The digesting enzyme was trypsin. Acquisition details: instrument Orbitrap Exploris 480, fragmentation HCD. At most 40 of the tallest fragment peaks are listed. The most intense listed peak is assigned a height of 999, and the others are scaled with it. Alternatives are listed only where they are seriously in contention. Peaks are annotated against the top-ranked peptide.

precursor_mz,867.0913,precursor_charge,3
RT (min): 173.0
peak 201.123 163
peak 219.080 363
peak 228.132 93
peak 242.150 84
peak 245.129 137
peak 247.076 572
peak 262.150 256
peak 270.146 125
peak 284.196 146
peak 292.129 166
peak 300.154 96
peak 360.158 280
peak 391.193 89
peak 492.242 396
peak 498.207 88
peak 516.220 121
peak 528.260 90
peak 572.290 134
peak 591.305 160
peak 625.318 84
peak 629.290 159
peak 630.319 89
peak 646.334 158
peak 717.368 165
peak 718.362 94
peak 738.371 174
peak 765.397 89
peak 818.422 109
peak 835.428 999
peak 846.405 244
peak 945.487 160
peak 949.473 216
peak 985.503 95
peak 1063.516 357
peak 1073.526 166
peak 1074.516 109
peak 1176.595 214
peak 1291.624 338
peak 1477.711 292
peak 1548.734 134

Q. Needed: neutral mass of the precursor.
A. The calculation (m/z − 1.00728) × 3 returns 2598.252 Da.

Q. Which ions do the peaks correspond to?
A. 835.428 = y7; 247.076 = b2; 492.242 = y4; 219.080 = a2; 1063.516 = y9; 1291.624 = y11; 1477.711 = y12; 360.158 = b3; 262.150 = y2; 949.473 = y8; 1176.595 = y10; 738.371 = y6; 292.129 = internal AGY; 201.123 = internal IS; 591.305 = y5; 629.290 = b6-H2O; 245.129 = y2-NH3; 1548.734 = y13; 516.220 = b5-H2O; 228.132 = internal LN; 391.193 = y3; 242.150 = internal LAG

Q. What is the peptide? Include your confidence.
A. DMISSILAGYAWDLNNPFVTESR 99%

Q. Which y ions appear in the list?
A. y2, y3, y4, y5, y6, y7, y8, y9, y10, y11, y12 and y13.

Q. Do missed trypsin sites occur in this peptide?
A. Missed cleavages: none.

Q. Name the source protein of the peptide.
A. Monooxygenase, FAD-binding:FAD dependent oxidoreductase:Tryptophan halogenase (Rmet_4387, Q1LF24), residues 375 to 397.